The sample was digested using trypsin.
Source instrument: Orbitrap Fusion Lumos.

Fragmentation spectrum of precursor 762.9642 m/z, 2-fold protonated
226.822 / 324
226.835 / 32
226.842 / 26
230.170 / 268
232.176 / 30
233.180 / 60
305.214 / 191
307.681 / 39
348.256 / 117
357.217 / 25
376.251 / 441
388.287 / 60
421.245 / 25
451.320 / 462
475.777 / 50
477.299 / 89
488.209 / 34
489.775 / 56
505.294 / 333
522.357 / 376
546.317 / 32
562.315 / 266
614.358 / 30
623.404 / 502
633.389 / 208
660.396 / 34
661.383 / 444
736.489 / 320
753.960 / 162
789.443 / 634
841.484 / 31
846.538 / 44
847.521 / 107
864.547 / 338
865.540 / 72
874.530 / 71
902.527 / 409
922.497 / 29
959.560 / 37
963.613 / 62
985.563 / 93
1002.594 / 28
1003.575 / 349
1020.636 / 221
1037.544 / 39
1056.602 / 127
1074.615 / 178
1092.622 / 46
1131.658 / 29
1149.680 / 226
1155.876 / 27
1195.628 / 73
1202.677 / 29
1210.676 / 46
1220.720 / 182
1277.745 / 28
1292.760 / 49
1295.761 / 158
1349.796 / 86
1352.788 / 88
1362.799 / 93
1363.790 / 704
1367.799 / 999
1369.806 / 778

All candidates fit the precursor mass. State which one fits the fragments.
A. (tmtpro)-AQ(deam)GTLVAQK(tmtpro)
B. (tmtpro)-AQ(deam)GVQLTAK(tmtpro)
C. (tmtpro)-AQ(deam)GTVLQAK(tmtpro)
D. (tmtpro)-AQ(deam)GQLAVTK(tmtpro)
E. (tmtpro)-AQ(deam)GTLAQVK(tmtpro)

The answer is B. Matched b and y ions: 8 for A, 16 for B, 10 for C, 8 for D and 8 for E.

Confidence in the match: 99%
Peak labels: 451.320 y1 | 522.357 y2 | 623.404 y3 | 736.489 y4 | 864.547 y5 | 963.613 y6 | 1020.636 y7 | 1149.680 y8 | 376.251 b1 | 505.294 b2 | 562.315 b3 | 661.383 b4 | 789.443 b5 | 902.527 b6 | 1003.575 b7 | 1074.615 b8 | 846.538 y5-18 | 847.521 y5-17 | 985.563 b7-18 | 1056.602 b8-18 | 348.256 a1 | 477.299 a2 | 633.389 a4 | 874.530 a6 | 753.960 parent-18^2 | 305.214 whole tag